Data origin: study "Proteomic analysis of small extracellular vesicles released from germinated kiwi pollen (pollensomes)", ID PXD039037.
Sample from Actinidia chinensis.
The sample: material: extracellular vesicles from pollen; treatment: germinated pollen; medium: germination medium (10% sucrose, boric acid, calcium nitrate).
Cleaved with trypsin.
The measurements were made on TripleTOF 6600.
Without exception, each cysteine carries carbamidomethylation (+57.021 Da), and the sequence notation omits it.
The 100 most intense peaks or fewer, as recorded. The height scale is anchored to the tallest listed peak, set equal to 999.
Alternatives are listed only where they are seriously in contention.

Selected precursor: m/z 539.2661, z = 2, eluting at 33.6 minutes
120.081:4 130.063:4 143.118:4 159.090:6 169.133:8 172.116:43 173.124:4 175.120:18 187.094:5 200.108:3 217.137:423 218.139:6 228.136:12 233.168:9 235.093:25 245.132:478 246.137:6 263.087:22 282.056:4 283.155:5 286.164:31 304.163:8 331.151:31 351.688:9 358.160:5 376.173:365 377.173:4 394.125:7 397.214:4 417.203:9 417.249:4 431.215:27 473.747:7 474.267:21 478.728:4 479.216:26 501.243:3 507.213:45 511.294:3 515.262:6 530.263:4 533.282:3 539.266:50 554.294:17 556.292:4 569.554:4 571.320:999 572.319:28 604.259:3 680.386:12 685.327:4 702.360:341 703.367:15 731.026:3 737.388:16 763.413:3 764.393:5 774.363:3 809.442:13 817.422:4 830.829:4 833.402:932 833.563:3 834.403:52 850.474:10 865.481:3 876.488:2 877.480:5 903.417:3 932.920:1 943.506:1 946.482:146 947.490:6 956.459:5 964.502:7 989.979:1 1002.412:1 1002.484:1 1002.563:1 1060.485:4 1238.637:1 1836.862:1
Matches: {"MLMMPGIER": "very strong"}
Calculated monoisotopic mass: 1076.5181 Da | Error: -0.4 ppm | Matched intensity: 93% | Cleavages seen: 8 of 8 | Stretches of unproven order: none
Annotation: y1 = 175.12; a2 = 217.14; a2 M+1 = 218.14; internal-MM-CO = 235.09; b2 = 245.13; b2 M+1 = 246.14; internal-MM = 263.09; y5^2 = 286.16; y2 = 304.16; y6^2 = 351.69; b3-H2O = 358.16; b3 = 376.17; b3 M+1 = 377.17; y7^2 = 417.20; y3 = 417.25; y8^2 = 473.75; y4 = 474.27; a4 = 479.22; b4 = 507.21; parent-H2O^2 = 530.26; parent^2 = 539.27; y5-NH3 = 554.29; y5 = 571.32; y5 M+1 = 572.32; y6 = 702.36; y6 M+1 = 703.37; y7 = 833.40; y7 M+1 = 834.40; b8 = 903.42; y8 = 946.48; y8 M+1 = 947.49